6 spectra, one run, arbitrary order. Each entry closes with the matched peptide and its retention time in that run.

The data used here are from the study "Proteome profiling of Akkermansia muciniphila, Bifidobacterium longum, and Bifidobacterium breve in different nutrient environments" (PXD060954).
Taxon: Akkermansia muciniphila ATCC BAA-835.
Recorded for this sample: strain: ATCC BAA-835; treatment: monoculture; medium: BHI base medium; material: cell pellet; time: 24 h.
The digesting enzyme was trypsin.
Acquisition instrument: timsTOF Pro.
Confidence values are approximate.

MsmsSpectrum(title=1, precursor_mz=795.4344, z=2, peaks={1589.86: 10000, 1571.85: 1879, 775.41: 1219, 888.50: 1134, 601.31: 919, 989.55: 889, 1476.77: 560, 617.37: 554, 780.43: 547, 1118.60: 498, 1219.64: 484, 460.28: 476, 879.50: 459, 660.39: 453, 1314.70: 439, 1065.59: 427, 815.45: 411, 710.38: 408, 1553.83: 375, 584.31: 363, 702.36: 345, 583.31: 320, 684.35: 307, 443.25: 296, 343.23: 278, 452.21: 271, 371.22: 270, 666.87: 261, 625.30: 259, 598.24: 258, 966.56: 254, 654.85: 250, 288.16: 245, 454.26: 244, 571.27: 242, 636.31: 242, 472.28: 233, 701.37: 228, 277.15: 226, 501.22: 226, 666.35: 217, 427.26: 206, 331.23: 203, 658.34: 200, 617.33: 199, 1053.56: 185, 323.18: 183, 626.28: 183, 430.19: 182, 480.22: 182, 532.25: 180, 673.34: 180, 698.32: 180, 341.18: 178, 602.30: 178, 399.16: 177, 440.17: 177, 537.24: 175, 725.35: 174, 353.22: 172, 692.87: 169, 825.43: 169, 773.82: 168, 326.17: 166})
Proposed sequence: IGSLTETLDTVELAK
Posterior probability: 0.99
Annotation: y3 (331.23), a4 (343.23), b4-H2O (353.22), b4 (371.22), y4-NH3 (443.25), b5-H2O (454.26), y4 (460.28), b5 (472.28), b6-H2O (583.31), b6 (601.31), y6 (660.39), y12(2+) (666.87), b7-H2O (684.35), y13-H2O(2+) (701.37), b7 (702.36), y13(2+) (710.38), y7 (775.41), b8 (815.45), y8 (888.50), y9 (989.55), y10 (1118.60), y11 (1219.64), y12-H2O (1314.70), y14 (1476.77), precursor (1589.86)
Elution time: 20.7 minutes

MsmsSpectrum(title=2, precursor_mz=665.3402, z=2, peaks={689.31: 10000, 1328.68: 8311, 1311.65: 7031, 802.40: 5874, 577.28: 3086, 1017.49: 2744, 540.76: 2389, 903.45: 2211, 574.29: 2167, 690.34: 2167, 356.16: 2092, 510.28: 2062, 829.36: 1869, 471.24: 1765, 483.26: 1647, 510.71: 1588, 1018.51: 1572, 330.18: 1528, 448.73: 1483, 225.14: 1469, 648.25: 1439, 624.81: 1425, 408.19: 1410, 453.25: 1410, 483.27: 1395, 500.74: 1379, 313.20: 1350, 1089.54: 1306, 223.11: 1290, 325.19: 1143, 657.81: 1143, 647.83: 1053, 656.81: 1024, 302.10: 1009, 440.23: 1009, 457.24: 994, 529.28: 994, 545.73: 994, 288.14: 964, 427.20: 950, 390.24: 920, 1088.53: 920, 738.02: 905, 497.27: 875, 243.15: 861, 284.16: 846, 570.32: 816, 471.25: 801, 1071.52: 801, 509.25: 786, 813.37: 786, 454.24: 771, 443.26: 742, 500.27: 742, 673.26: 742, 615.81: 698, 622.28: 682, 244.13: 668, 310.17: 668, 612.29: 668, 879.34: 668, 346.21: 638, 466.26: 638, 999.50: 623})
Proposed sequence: VAAANTLN[Deamidated]GENVR
Posterior probability: 0.99
Annotation: int N[Deamidated]GE (302.10), y9(2+) (509.25), y5 (574.29), y12(2+) (615.81), y6 (689.31), y7 (802.40), y8 (903.45), y9 (1017.49), y10 (1088.53)
Elution time: 10.1 minutes

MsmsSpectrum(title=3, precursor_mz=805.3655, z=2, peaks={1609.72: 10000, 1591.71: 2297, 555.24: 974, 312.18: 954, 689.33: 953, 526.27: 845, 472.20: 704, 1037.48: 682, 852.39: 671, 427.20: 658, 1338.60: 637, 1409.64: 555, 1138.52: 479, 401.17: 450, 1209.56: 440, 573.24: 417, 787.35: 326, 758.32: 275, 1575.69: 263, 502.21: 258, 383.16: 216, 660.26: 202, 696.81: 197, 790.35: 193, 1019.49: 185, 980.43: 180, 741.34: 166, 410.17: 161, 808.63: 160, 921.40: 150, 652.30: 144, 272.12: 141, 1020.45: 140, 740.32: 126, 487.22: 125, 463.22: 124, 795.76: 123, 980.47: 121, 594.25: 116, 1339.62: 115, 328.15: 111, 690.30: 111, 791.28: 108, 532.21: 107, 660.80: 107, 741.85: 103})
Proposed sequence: EAAEATGQYYVN[Deamidated]HR
Posterior probability: 0.99
Annotation: b3 (272.12), y2 (312.18), b4-H2O (383.16), b4 (401.17), y3-NH3 (410.17), y3 (427.20), b5 (472.20), y4 (526.27), b6-H2O (555.24), b6 (573.24), y11-H2O(2+) (660.80), y5 (689.33), y12-NH3(2+) (696.81), b8-H2O (740.32), b8 (758.32), y6 (852.39), b9 (921.40), y7 (980.47), y8-NH3 (1020.45), y8 (1037.48), y9 (1138.52), y10 (1209.56), y11 (1338.60), y12 (1409.64), precursor (1609.72)
Elution time: 9.5 minutes

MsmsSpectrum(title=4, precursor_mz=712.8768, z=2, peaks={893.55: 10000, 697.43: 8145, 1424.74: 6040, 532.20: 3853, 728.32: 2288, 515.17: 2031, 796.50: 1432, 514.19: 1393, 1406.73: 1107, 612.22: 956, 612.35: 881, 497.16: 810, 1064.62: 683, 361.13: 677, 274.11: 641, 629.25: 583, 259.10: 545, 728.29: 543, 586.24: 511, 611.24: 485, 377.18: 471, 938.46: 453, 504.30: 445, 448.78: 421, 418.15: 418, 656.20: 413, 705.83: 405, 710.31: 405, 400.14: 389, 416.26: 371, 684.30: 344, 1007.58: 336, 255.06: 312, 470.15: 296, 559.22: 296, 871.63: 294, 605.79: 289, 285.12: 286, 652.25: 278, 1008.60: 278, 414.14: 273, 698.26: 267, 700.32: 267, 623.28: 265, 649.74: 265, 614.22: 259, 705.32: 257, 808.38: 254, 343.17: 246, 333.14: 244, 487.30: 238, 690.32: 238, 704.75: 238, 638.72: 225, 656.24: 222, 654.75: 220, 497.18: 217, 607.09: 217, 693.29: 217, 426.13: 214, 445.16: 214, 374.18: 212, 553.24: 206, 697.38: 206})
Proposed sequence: SDASGNPVPLAQLR
Posterior probability: 0.99
Annotation: int SGN (259.10), b3 (274.11), a4 (333.14), b4 (361.13), b5-H2O (400.14), y3 (416.26), b5 (418.15), y4 (487.30), y9(2+) (504.30), b6-H2O (514.19), b6-NH3 (515.17), b6 (532.20), b7-H2O (611.24), b7-NH3 (612.22), b7 (629.25), y6 (697.43), a8 (700.32), b8-H2O (710.31), b8 (728.32), y7 (796.50), y8 (893.55), b10 (938.46), y9 (1007.58), y10 (1064.62), precursor (1424.74)
Elution time: 16.6 minutes

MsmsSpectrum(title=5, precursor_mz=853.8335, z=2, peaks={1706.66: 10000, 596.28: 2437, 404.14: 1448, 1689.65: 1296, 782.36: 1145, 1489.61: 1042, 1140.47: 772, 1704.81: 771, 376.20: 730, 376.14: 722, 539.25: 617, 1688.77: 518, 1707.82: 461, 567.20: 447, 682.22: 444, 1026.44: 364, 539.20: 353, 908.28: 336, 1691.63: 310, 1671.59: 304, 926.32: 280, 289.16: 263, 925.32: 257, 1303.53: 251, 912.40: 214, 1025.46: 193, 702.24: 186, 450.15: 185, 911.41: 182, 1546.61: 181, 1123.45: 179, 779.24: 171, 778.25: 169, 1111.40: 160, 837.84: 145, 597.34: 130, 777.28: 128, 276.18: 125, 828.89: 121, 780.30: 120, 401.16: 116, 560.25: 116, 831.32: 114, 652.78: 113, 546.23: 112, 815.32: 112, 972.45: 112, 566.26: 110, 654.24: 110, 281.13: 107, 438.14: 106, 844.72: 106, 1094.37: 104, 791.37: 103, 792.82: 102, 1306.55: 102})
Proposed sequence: C[Carbamidomethyl]GWYDNEWGYSNR
Posterior probability: 0.99
Annotation: y2 (289.16), a3 (376.14), y3 (376.20), b3 (404.14), y4 (539.25), b4 (567.20), y5 (596.28), a5 (654.24), b5 (682.22), b6-H2O (778.25), b6-NH3 (779.24), y6 (782.36), b7-NH3 (908.28), y7 (911.41), b7 (925.32), b7 13C (926.32), y8 (1025.46), b8-NH3 (1094.37), b8 (1111.40), y9-NH3 (1123.45), y9 (1140.47), y10 (1303.53), y11 (1489.61), y12 (1546.61), precursor (1706.66)
Elution time: 17.3 minutes

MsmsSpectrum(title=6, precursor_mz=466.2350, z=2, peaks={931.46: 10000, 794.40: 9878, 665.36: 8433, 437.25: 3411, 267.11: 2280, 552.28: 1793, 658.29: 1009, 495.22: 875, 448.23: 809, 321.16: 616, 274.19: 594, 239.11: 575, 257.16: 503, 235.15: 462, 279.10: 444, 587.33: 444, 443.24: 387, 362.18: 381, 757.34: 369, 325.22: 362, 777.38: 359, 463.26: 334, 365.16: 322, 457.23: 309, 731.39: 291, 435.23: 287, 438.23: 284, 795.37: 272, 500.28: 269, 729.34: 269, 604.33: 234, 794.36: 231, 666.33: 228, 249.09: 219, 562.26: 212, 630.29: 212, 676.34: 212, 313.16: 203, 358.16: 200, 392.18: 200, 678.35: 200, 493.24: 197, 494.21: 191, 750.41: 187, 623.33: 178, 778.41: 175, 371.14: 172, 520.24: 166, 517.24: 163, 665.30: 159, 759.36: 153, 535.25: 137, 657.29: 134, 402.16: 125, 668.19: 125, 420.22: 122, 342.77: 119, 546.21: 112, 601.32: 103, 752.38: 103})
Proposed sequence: HEIDYVR
Posterior probability: 0.99
Annotation: a2 (239.11), b2-H2O (249.09), y2-NH3 (257.16), b2 (267.11), y2 (274.19), int EID (358.16), b3-H2O (362.18), int IDY (392.18), y3-NH3 (420.22), y3 (437.25), precursor-H2O(2+) (457.23), b4 (495.22), y4-NH3 (535.25), y4 (552.28), a5 (630.29), b5 (658.29), y5 (665.36), b6 (757.34), y6-NH3 (777.38), y6 (794.40), precursor (931.46)
Elution time: 8.8 minutes